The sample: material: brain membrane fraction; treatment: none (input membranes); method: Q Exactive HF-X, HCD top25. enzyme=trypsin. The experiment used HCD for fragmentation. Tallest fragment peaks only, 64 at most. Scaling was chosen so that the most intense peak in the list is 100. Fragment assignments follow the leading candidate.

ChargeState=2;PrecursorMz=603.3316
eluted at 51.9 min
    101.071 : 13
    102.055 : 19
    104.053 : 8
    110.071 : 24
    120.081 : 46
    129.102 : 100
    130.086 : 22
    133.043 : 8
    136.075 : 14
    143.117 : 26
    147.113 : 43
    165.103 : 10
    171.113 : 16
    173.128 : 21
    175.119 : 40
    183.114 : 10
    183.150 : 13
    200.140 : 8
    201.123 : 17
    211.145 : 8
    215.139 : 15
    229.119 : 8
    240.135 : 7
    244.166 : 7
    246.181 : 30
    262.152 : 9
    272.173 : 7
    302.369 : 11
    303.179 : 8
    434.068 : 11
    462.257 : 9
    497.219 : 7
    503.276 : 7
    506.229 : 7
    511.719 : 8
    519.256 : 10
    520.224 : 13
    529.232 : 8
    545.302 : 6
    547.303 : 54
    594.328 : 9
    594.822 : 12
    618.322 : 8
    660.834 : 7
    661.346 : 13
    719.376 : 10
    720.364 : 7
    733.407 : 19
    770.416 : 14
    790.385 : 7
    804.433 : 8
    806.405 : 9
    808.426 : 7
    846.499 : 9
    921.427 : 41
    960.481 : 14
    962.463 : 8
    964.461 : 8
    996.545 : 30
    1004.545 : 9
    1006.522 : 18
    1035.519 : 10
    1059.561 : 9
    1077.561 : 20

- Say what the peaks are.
  147.113 -> y1 +K, 246.181 -> y2 +V, 462.257 -> y4 +SE, 733.407 -> y7 +SAL, 846.499 -> y8 +L, 1006.522 -> y9 +C(+57.02), 1077.561 -> y10 +A, 200.140 -> b2 +KA, 960.481 -> b9, 1059.561 -> b10 +V, 129.102 -> y1-H2O, 130.086 -> y1-NH3, 183.114 -> b2-NH3, 594.328 -> parent-H2O 2+, 594.822 -> parent-NH3 2+, 102.055 -> imm. E, 133.043 -> imm. C(cam)

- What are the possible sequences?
  KAC(+57.02)LSALSEVK, probability 99%
Likely co-fragmented peptide: GIIDSTVSEQR, charge 2, m/z 602.81; its peaks: 171.113 -> b2, 175.119 -> y1, 303.179 -> y2, 519.256 -> y4, 618.322 -> y5, 719.376 -> y6, 806.405 -> y7, 921.427 -> y8